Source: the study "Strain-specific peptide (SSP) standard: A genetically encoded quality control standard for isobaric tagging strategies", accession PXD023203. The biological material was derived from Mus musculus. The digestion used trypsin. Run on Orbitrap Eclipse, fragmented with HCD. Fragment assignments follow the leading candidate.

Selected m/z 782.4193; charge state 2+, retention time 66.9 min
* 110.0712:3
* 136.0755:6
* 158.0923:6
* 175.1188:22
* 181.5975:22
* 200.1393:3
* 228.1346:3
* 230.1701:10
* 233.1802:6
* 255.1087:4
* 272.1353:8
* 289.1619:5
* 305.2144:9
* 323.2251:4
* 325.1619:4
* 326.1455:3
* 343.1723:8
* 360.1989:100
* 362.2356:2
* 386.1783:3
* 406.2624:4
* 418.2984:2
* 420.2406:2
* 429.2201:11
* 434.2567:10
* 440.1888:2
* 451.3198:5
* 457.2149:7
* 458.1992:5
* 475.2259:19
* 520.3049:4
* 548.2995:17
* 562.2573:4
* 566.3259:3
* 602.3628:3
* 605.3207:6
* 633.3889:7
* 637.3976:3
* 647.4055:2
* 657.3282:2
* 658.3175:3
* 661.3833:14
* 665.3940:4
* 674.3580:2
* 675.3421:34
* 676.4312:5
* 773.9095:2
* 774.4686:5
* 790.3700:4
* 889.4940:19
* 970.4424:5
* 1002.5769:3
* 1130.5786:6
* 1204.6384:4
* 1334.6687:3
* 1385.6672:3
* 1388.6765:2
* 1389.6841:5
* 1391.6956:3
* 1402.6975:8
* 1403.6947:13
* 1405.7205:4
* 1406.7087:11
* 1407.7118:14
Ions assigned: 158.09: y(1)-NH3; 175.12: y(1); 200.14: internal NI-CO; 228.13: internal NI; 272.14: y(2)-NH3; 289.16: y(2); 305.21: whole tag; 343.17: y(3)-NH3; 360.20: y(3); 406.26: a(1); 434.26: b(1); 457.21: y(4)-H2O; 458.20: y(4)-NH3; 475.23: y(4); 520.30: a(2); 548.30: b(2); 562.26: y(5); 633.39: a(3); 657.33: y(6)-H2O; 658.32: y(6)-NH3; 661.38: b(3); 675.34: y(6); 773.91: precursor-NH3^2+; 774.47: b(4); 790.37: y(7); 889.49: b(5); 1002.58: b(6); 1130.58: y(10); 1204.64: b(8)
Peptide call: [TMTpro]-ENIIDLSN[Deamidated]ANR [near certain, 99%]
PTMs: a TMTpro tag on the N-terminus and deamidation on N8
Formula: C59[13C]7H111N17[15N]2O24
Calculated monoisotopic mass: 1562.8225 Da
Precursor error: +1.0 ppm
Cleavages seen: 10 of 10
Order not shown by the fragments: none